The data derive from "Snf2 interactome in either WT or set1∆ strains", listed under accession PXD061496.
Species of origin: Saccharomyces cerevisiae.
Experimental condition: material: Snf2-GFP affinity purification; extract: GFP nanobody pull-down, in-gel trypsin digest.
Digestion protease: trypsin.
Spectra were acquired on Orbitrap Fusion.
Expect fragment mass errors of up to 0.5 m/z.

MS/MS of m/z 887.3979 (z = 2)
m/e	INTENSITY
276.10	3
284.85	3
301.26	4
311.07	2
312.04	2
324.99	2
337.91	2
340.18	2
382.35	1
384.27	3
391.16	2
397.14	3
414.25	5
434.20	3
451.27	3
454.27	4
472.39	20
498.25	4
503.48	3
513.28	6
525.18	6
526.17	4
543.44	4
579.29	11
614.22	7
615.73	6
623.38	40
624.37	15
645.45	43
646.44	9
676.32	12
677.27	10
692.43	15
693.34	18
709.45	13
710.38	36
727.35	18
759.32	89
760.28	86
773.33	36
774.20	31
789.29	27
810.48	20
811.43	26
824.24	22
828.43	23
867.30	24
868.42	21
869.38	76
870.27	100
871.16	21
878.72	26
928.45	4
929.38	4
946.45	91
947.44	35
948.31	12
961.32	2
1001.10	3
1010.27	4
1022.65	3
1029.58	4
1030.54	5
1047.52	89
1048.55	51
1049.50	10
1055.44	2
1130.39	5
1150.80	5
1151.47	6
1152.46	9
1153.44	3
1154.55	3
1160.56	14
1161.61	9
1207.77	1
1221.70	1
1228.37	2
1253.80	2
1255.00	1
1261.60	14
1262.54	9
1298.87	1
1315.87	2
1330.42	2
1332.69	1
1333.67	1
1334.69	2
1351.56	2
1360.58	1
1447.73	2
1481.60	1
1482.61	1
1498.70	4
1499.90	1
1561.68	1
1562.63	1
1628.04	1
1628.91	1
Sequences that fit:
* VNNNATLTPNDS[Formyl]NDEK [0.85]
Molecular formula: C70H112N22O32
Monoisotopic mass: 1772.7813 Da
Precursor error: -0.0 ppm
Explained intensity: 37%
Bonds covered: 7 of 15
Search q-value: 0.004
Protein: SWI/SNF chromatin-remodeling complex subunit SWI1 (SWI1, P09547)
Observed mass: 1772.781 Da
Residues whose order the peaks leave open: V1-A5, P9-D11, S12-N13, E15-K16
Marked peaks: {"946.45": "y8", "1047.52": "y9", "1048.55": "y9 iso1", "710.38": "b7-NH3", "947.44": "y8 iso1", "811.43": "b8-NH3", "878.72": "parent-H2O^2+", "828.43": "b8", "810.48": "b8-H2O", "727.35": "b7", "1261.60": "y11", "1160.56": "y10", "709.45": "b7-H2O", "1161.61": "y10 iso1", "1262.54": "y11 iso1", "614.22": "b6", "513.28": "b5", "414.25": "a4", "1030.54": "y9-NH3", "1029.58": "y9-H2O", "928.45": "y8-H2O", "1498.70": "b14", "1022.65": "b10-NH3", "1154.55": "b11", "276.10": "y2", "391.16": "y3"}